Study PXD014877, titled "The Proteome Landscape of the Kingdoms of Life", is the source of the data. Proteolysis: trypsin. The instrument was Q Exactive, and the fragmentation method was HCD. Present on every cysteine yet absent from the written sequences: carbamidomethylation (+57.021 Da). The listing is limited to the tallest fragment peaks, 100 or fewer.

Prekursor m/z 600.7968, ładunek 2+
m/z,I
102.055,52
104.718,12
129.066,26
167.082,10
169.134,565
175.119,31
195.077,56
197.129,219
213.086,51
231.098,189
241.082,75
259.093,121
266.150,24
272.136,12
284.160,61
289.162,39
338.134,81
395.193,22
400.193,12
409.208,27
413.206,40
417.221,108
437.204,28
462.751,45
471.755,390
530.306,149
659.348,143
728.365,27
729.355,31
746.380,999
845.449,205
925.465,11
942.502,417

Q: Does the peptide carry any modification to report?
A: No, nothing to report.

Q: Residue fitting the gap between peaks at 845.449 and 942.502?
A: The spacing of 97.053 matches proline (P), whose residue mass is 97.053.

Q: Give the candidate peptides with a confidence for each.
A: EEPVSEIQNR
Confidence: high, 99%

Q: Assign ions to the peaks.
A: 175.119: y1, 289.162: y2, 417.221: y3, 530.306: y4, 659.348: y5, 746.380: y6, 845.449: y7, 942.502: y8, 471.755: y8 2+, 259.093: b2, 272.136: y2-NH3, 400.193: y3-NH3, 728.365: y6-H2O, 729.355: y6-NH3, 462.751: y8-H2O 2+, 241.082: b2-H2O, 338.134: b3-H2O, 437.204: b4-H2O, 102.055: a1, 231.098: a2, 169.134: internal-PV-CO, 197.129: internal-PV, 266.150: internal-PVS-H2O, 284.160: internal-PVS, 413.206: internal-EPVS

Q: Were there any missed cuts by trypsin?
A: Zero.

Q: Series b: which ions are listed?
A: b2.